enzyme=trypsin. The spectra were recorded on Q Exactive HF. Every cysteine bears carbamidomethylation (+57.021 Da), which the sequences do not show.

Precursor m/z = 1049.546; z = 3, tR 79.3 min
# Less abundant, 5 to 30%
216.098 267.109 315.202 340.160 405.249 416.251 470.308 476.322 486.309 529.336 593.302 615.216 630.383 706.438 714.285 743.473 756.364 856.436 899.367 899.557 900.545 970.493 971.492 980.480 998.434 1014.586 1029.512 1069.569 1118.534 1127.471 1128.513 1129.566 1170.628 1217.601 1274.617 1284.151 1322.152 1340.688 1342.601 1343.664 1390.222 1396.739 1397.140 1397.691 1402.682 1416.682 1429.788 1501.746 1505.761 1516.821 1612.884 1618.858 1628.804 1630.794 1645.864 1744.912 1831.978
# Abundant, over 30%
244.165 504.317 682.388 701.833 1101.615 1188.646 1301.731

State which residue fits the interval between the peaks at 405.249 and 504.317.
For a gap of 99.068, the match is valine (V), with residue mass 99.068.

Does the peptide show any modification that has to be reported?
No, nothing to report.

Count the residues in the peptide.
Number of residues: 29.

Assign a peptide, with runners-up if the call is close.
{"KYLVPNQCDVGQVESQLSSDGVLTITAPK": "high"}

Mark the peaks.
244.165 [y_2] | 315.202 [y_3] | 416.251 [y_4] | 529.336 [y_5] | 630.383 [y_6] | 743.473 [y_7] | 899.557 [y_9] | 1014.586 [y_10] | 1101.615 [y_11] | 1188.646 [y_12] | 1301.731 [y_13] | 1429.788 [y_14] | 1516.821 [y_15] | 1645.864 [y_16] | 1322.152 [y_25++] | 405.249 [b_3] | 504.317 [b_4] | 1118.534 [b_9] | 1217.601 [b_10] | 1274.617 [b_11] | 1402.682 [b_12] | 1501.746 [b_13] | 1630.794 [b_14] | 1170.628 [y_12-H2O] | 486.309 [b_4-H2O] | 476.322 [a_4] | 216.098 [int SQ] | 340.160 [int PNQ] | 615.216 [int PNQCD] | 714.285 [int PNQCDV]

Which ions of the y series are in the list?
y2, y3, y4, y5, y6, y7, y9, y10, y11, y12, y13, y14, y15, y16 and y25.

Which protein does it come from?
SHSP domain-containing protein (100120896, A0A7M7H0T4), residues 131 to 159.

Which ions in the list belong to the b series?
b3, b4, b9, b10, b11, b12, b13 and b14.